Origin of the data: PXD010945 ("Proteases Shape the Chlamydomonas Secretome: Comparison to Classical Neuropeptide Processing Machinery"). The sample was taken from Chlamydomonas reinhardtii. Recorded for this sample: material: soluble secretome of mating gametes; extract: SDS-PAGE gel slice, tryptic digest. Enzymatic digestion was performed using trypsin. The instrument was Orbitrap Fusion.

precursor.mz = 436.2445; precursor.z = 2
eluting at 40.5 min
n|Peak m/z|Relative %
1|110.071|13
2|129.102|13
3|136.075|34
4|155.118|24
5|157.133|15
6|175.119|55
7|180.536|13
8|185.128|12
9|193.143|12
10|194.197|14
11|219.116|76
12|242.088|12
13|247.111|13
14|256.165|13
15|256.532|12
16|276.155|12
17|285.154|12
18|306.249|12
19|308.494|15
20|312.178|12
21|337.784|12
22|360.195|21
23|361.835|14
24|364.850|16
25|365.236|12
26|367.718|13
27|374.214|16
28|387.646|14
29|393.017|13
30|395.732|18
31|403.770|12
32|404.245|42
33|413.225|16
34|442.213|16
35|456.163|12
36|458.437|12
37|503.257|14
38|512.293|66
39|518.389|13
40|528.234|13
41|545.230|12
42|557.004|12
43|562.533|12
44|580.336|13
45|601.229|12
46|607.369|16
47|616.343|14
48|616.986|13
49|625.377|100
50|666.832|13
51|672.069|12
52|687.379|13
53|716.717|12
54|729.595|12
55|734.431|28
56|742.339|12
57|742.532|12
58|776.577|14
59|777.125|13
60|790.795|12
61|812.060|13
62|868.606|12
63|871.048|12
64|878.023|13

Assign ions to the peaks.
imm H (110.071), y1 (175.119), a2 (219.116), b2 (247.111), y2 (312.178), b3 (360.195), p-CH4SO 2+ (404.245), y4 (512.293), y5-H2O (607.369), y5 (625.377)

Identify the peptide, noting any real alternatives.
M[+15.9949]VLSLHR - probable